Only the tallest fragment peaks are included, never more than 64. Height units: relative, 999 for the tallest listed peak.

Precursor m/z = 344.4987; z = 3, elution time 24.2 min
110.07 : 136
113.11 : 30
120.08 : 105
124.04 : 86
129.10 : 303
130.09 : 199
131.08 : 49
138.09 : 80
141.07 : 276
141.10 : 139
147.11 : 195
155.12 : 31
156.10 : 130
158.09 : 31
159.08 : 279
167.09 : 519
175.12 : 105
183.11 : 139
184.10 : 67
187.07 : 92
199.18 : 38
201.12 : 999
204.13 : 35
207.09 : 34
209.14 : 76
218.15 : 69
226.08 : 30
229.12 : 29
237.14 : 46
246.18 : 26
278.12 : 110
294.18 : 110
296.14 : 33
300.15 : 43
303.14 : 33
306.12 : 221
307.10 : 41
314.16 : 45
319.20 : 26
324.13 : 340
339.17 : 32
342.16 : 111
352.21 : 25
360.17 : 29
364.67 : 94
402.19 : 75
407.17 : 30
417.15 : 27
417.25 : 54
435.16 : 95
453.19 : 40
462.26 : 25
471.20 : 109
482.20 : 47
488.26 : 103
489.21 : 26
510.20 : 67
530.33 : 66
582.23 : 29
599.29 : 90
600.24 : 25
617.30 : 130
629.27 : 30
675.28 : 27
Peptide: DLGEEH[+57.0215]FK
ID confidence: fairly high, 90%
Modified residues: carbamidomethylation on H6
Molecular formula: C45H66N12O16
Calculated mass: 1030.4720 Da
Bonds covered: 5 of 7
Protein match: Albumin (ALB, P02769)
Precursor neutral mass: 1030.474 Da
Assignments: 110.07 H immonium, 120.08 F immonium, 129.10 y(1)-H2O, 130.09 y(1)-NH3, 147.11 y(1), 201.12 a(2), 229.12 b(2), 294.18 y(2), 300.15 y(4)-H2O++, 364.67 y(5)-H2O++, 402.19 y(6)++, 471.20 int(EH[+57.0215]F), 488.26 y(3), 510.20 int(GEEH[+57.0215]), 599.29 y(4)-H2O, 600.24 int(EEH[+57.0215]F), 617.30 y(4)

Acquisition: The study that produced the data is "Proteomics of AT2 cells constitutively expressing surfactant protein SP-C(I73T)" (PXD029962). The sample derives from Mus musculus. Sample details: strain: C57BL/6J; material: isolated lung alveolar type 2 cells; genotype: wild type (WT/CreERT). Proteins were cut into peptides with trypsin. Precursors were fragmented using HCD; instrument: Q Exactive HF.